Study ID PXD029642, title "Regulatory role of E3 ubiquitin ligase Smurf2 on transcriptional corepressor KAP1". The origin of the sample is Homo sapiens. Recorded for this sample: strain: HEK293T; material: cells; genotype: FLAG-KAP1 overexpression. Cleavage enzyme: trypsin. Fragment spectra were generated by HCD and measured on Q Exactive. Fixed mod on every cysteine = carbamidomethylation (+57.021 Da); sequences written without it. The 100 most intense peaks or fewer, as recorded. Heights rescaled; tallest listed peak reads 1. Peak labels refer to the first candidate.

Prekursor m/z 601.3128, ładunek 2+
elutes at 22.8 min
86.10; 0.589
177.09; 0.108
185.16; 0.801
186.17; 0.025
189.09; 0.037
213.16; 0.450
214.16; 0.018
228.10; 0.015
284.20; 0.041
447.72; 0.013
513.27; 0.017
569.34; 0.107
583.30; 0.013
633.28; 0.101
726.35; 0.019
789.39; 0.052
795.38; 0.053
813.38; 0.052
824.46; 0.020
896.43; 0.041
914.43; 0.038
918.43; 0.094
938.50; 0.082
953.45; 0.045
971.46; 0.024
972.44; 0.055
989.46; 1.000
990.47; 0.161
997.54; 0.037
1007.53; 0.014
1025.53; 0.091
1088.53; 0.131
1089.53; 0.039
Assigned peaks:
y2 177.09
y7 633.28
y8 789.39
y9 918.43
y10 989.46
y11 1088.53
b2 213.16
b3 284.20
b5 569.34
b8 824.46
b9 938.50
b10 1025.53
b10++ 513.27
y10-H2O 971.46
y10-NH3 972.44
b10-H2O 1007.53
a2 185.16
a10 997.54
internal-ST 189.09
immonium L/I 86.10
a2 isotope 186.17
b2 isotope 214.16
y10 isotope 990.47
y11 isotope 1089.53
Top candidate: IVAERPGTNSTG (confidence 0.99)
Mass error: +1.0 ppm
Share of listed intensity explained: 93%
Backbone bonds with an ion: 8 of 11
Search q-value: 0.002
Protein: Transcription intermediary factor 1-beta (TRIM28, Q13263)
Position in protein: 408-419
Organism: Homo sapiens
Measured neutral mass: 1200.611 Da
Order not shown by the fragments: P6-T8, T11-G12